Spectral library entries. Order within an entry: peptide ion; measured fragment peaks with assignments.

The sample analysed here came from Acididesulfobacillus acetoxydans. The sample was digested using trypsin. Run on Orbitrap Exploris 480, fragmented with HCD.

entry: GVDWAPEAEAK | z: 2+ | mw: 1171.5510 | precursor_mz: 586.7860
101.072 / 7%
110.072 / 13%
120.081 / 16%
129.066 / 11%
129.103 / 100% <a2>
130.087 / 9% <y1-NH3>
143.119 / 11%
147.114 / 12% <y1>
155.082 / 6%
155.119 / 9%
157.098 / 15% <b2>
159.093 / 28% <immonium W>
169.135 / 11%
175.120 / 30%
203.122 / 6%
204.137 / 6%
216.099 / 6%
218.151 / 8% <y2>
226.155 / 6%
272.125 / 8% <b3>
274.119 / 12% <internal DW-CO>
298.142 / 8% <internal APE>
302.116 / 18% <internal DW>
326.166 / 11%
418.227 / 8% <y4>
427.186 / 7% <internal PEAE>
495.257 / 7%
498.224 / 10% <internal PEAEA>
504.283 / 8%
524.900 / 8%
529.242 / 6% <b5>
530.903 / 7%
539.244 / 6%
544.578 / 13%
544.911 / 20%
545.244 / 11%
550.581 / 13%
550.917 / 17%
551.251 / 9%
556.341 / 6%
565.306 / 7%
569.266 / 6%
570.290 / 16%
577.281 / 12%
577.779 / 13% <precursor-H2O²⁺>
578.308 / 7%
578.813 / 14%
644.330 / 71% <y6>
670.373 / 10%
688.388 / 6%
692.338 / 6%
715.362 / 44% <y7>
732.396 / 9%
768.342 / 6%
769.446 / 7%
831.458 / 21%
846.445 / 6%
864.456 / 6%
901.454 / 10% <y8>
992.556 / 7%
999.531 / 17%
1003.520 / 8%
1016.481 / 15% <y9>
1017.500 / 12%
Assignment confidence: 0.99

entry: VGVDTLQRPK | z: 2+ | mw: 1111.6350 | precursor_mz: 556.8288
102.056 / 18%
104.053 / 13%
110.072 / 35%
112.087 / 14% <immonium R-NH3>
120.081 / 18%
129.103 / 89% <a2>
130.087 / 11% <y1-NH3>
136.076 / 45%
147.113 / 27% <y1>
157.097 / 20% <b2>
166.063 / 10%
175.120 / 64%
183.149 / 21%
197.129 / 15%
211.145 / 17%
215.140 / 17%
223.157 / 42%
226.155 / 20% <y2-H2O>
244.167 / 100% <y2>
251.151 / 43%
263.141 / 13%
267.118 / 21%
269.113 / 20%
294.182 / 40%
295.112 / 11%
329.193 / 9%
371.192 / 15% <b4>
378.206 / 13%
400.270 / 9% <y3>
429.247 / 15% <y7²⁺>
461.285 / 19%
478.779 / 20% <y8²⁺>
490.769 / 17%
507.293 / 46% <y9²⁺>
528.329 / 34% <y4>
529.322 / 9%
539.279 / 12%
547.775 / 35%
548.288 / 27%
624.353 / 24%
625.347 / 10%
630.313 / 35%
638.318 / 11%
638.439 / 10%
641.408 / 25% <y5>
656.340 / 17%
702.324 / 11%
727.401 / 16%
737.441 / 13%
742.458 / 30% <y6>
755.411 / 38%
799.442 / 19%
800.442 / 22%
831.368 / 10%
840.492 / 33%
857.488 / 74% <y7>
858.480 / 26%
868.495 / 88%
876.451 / 11%
932.414 / 20%
955.477 / 9%
956.539 / 10% <y8>
1013.583 / 31% <y9>
1014.555 / 12%
Assignment confidence: 0.99

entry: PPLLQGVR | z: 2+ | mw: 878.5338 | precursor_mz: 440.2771
105.735 / 5%
108.424 / 5%
126.055 / 6%
148.802 / 5%
175.120 / 8% <y1>
183.150 / 11% <internal PL-CO>
196.622 / 5%
211.146 / 9% <internal PL>
214.038 / 5%
308.199 / 7% <b3>
331.211 / 8% <y3>
391.750 / 57% <y7²⁺>
459.271 / 12% <y4>
572.354 / 38% <y5>
595.355 / 5%
685.440 / 28% <y6>
686.425 / 9%
782.493 / 100% <y7>
Assignment confidence: 0.99

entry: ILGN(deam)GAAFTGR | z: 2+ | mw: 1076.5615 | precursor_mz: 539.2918
102.056 / 3%
104.054 / 2%
110.072 / 3%
120.081 / 11% <immonium F>
129.103 / 18%
130.087 / 4%
136.076 / 6%
143.119 / 3% <internal LG-CO>
147.114 / 4%
171.114 / 3% <internal LG>
175.120 / 7% <y1>
177.103 / 5%
199.182 / 46% <a2>
203.085 / 3%
205.098 / 6%
227.177 / 12% <b2>
229.122 / 2%
235.120 / 2%
274.192 / 2%
276.135 / 7%
285.165 / 2%
333.193 / 2% <y3>
401.218 / 4%
416.210 / 2%
426.206 / 2% <y9²⁺>
451.265 / 2%
480.259 / 7% <y4>
482.747 / 4% <y10²⁺>
485.233 / 3%
501.287 / 3%
503.243 / 6%
532.279 / 2%
543.977 / 2%
551.297 / 11% <y5>
564.352 / 4%
574.320 / 3%
582.365 / 2%
602.310 / 2%
603.313 / 6%
617.292 / 5%
622.341 / 6% <y6>
623.332 / 2%
638.701 / 2%
679.357 / 25% <y7>
681.718 / 2%
682.843 / 2%
702.381 / 11%
723.424 / 2%
745.388 / 3% <b8>
777.375 / 2%
794.385 / 14% <y8>
795.399 / 3%
801.447 / 4%
833.394 / 4% <y9-H2O>
846.448 / 6% <b9>
847.429 / 2%
851.188 / 2%
851.405 / 100% <y9>
851.618 / 3%
872.492 / 3%
946.478 / 3% <y10-H2O>
959.520 / 2%
964.484 / 25% <y10>
982.617 / 3%
Assignment confidence: 0.99

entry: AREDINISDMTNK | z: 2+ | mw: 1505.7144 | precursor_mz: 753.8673
129.103 / 26% <y1-H2O>
143.119 / 7%
147.114 / 9% <y1>
169.098 / 6%
171.114 / 17%
175.121 / 8%
226.120 / 11%
227.104 / 7%
242.151 / 27%
244.130 / 6% <y2-NH3>
261.158 / 11% <y2>
268.167 / 7%
271.142 / 6%
285.194 / 6%
297.194 / 6%
299.174 / 9%
313.188 / 7%
325.191 / 8%
342.214 / 12%
362.205 / 6% <y3>
370.211 / 7%
396.226 / 10%
442.262 / 8%
467.266 / 6%
468.247 / 6%
472.218 / 9% <b4>
493.251 / 10% <y4>
501.280 / 45%
525.267 / 8%
538.302 / 12%
566.335 / 6%
569.816 / 26%
572.320 / 49%
596.303 / 6%
598.330 / 11%
601.300 / 6%
637.367 / 10%
644.285 / 9%
655.384 / 12%
671.385 / 31%
695.351 / 6%
699.345 / 7% <b6>
709.335 / 9%
726.456 / 11%
742.425 / 49%
744.864 / 11% <precursor-H2O²⁺>
745.355 / 15% <precursor-NH3²⁺>
766.413 / 7%
784.440 / 7% <a7>
812.429 / 13% <b7>
871.468 / 100%
970.539 / 37%
1014.492 / 30% <b9>
1035.514 / 6% <y9>
1041.567 / 15%
1061.462 / 9%
1138.628 / 82%
1145.522 / 11% <b10>
1195.648 / 72%
1246.578 / 8% <b11>
1266.693 / 16%
1337.722 / 8%
1360.620 / 6% <b12>
1361.615 / 10%
Assignment confidence: 0.99